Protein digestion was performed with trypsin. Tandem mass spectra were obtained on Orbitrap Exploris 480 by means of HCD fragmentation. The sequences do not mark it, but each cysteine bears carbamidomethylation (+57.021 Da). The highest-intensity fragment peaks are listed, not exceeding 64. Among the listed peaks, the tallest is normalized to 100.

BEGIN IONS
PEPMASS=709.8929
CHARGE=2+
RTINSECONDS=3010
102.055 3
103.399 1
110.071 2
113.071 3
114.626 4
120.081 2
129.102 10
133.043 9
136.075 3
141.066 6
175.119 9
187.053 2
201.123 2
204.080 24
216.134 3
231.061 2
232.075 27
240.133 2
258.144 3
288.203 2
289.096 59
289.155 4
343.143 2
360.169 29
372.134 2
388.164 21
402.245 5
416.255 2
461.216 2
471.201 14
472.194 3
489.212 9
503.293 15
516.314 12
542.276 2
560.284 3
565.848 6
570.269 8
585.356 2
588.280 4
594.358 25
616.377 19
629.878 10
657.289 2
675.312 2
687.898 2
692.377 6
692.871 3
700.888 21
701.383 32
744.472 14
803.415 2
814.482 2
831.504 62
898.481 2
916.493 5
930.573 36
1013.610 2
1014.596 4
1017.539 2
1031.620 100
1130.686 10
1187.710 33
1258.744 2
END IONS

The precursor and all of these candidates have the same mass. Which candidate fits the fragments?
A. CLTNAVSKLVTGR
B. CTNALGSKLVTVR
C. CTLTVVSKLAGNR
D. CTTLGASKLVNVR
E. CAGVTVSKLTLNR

Chosen: E (CAGVTVSKLTLNR).

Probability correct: 99%
Peak labels: y1 (175.119), y3 (402.245), y4 (503.293), y5 (616.377), y6 (744.472), y7 (831.504), y7++ (416.255), y8 (930.573), y9 (1031.620), y9++ (516.314), y10 (1130.686), y10++ (565.848), y11 (1187.710), y11++ (594.358), y12 (1258.744), y12++ (629.878), b2 (232.075), b3 (289.096), b4 (388.164), b5 (489.212), b6 (588.280), b7 (675.312), b9 (916.493), b10 (1017.539), y7-NH3 (814.482), y9-H2O (1013.610), y9-NH3 (1014.596), y11-H2O++ (585.356), b5-H2O (471.201), b6-H2O (570.269), b9-H2O (898.481), a1 (133.043), a2 (204.080), a4 (360.169), a5 (461.216), a6 (560.284), precursor-H2O++ (700.888), precursor-NH3++ (701.383), internal VT (201.123), internal SK (216.134), internal GVT-H2O (240.133), internal GVT (258.144)